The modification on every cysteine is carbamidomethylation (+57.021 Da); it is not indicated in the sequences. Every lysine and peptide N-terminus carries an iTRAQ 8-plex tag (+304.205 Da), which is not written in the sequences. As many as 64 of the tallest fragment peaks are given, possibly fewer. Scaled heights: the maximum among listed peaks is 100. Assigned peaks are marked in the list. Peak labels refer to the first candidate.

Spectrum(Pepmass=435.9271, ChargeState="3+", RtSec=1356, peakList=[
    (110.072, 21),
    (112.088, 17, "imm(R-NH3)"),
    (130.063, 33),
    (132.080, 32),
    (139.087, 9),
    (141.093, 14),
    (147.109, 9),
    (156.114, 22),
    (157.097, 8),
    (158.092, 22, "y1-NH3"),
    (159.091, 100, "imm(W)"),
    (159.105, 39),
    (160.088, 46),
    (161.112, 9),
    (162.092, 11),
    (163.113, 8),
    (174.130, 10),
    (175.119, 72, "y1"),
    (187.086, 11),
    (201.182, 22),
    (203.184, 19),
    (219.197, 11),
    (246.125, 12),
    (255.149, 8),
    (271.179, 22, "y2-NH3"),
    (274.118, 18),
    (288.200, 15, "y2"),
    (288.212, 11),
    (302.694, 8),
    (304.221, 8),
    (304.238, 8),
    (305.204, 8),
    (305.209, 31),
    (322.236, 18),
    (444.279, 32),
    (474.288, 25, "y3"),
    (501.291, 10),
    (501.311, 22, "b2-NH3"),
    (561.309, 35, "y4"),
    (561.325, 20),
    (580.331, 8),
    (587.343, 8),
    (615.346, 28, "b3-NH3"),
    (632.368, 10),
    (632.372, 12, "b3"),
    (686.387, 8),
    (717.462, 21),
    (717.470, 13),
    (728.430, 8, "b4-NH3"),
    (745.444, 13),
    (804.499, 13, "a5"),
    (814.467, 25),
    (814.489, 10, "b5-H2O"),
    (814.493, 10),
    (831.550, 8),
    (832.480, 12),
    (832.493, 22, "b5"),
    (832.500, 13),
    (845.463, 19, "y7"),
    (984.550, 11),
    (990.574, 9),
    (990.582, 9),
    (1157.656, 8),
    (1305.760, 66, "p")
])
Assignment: RGNLSWLR
Estimated confidence: secure, 99%
Modifications: only the fixed ones
Elemental formula: C51[13C]7H96N19[15N]O14
Calculated monoisotopic mass: 1304.7620 Da
Bond coverage: 6 of 7
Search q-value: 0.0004
Protein: Osteoclast-stimulating factor 1 (Ostf1, Q62422)
Location: 83-90
Precursor neutral mass: 1304.759 Da
Order not fixed by the main ion series: G2-N3

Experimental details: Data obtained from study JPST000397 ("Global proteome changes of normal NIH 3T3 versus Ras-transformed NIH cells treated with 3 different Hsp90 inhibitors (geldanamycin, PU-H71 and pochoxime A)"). Sample species: Mus musculus. Sample conditions: material: cultured fibroblast cells; time: 24 h treatment; medium: DMEM with 10% fetal bovine serum; mixed in run: normal NIH-3T3 and Ras-transformed NIH-3T3 cells treated with vehicle (DMSO), geldanamycin, PU-H71 or pochoxime A. The digestion used trypsin. Acquired on TripleTOF 5600.